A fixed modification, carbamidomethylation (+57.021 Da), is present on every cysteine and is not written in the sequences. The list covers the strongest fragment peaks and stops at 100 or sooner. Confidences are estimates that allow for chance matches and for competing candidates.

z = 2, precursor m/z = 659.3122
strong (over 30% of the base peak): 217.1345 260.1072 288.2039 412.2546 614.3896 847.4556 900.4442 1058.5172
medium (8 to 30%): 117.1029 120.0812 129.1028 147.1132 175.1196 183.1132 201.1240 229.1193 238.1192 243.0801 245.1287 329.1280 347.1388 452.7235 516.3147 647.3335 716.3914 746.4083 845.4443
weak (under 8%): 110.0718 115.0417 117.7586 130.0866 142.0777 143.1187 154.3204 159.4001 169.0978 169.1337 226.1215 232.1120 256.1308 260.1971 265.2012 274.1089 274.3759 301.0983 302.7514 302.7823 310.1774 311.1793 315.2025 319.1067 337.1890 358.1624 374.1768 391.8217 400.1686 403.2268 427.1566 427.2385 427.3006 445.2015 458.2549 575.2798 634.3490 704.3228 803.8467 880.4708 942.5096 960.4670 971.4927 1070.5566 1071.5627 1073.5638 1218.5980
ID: VCSAPVEGDDIR
Confidence: 99%
PTMs: only the fixed ones; Formula: C53H88N16O21S; Theoretical neutral mass: 1316.6031 Da; Precursor mass error: +5.1 ppm; Matched intensity: 38%; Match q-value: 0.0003; Protein: Nocturnin (cu, A8JQX3); Protein positions: 301-312; Species: Drosophila melanogaster; Observed mass: 1316.610 Da; Order taken from the database: V1-C2, P5-V6, G8-D9
Matched peaks:
y1: 175.1196
y2: 288.2039
y3: 403.2268
y5: 575.2798
y6: 704.3228
y8: 900.4442
y10: 1058.5172
b2: 260.1072
b3: 347.1388
b3-H2O: 329.1280
b4-H2O: 400.1686
a2: 232.1120
int. SAP-H2O: 238.1192
int. SAP: 256.1308
int. CSA-H2O: 301.0983
int. CSA: 319.1067

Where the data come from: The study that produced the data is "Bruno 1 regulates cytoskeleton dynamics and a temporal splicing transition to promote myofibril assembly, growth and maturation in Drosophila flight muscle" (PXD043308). The sample was obtained from Drosophila melanogaster. Conditions of this sample: material: flight muscle. Digest: trypsin. Peptides were fragmented with HCD and the spectra were recorded on Q Exactive HF.